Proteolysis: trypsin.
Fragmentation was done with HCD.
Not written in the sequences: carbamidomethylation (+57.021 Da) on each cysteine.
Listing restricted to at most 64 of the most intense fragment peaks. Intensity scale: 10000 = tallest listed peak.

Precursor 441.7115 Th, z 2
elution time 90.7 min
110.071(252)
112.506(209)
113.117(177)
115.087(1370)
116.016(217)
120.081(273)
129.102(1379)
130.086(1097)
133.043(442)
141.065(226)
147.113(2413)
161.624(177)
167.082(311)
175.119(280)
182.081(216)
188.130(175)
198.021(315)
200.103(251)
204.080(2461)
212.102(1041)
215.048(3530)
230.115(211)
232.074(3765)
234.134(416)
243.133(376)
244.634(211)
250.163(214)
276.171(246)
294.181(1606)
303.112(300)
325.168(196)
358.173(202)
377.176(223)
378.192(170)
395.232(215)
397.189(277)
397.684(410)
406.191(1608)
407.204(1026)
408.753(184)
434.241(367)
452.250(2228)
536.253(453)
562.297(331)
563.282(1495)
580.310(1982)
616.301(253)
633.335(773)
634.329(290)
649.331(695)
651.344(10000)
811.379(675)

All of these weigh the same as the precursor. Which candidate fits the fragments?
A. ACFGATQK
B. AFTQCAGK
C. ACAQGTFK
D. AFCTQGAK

Which one? C, ACAQGTFK.

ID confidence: 0.99
Peak annotations: [(147.113, "y1"), (294.181, "y2"), (395.232, "y3"), (452.250, "y4"), (580.310, "y5"), (651.344, "y6"), (811.379, "y7"), (406.191, "y7^2"), (232.074, "b2"), (303.112, "b3"), (129.102, "y1-H2O"), (130.086, "y1-NH3"), (276.171, "y2-H2O"), (434.241, "y4-H2O"), (562.297, "y5-H2O"), (563.282, "y5-NH3"), (633.335, "y6-H2O"), (397.189, "y7-H2O^2"), (204.080, "a2"), (200.103, "internal AQ"), (358.173, "internal AQGT"), (120.081, "immonium F"), (133.043, "immonium C(cam)")]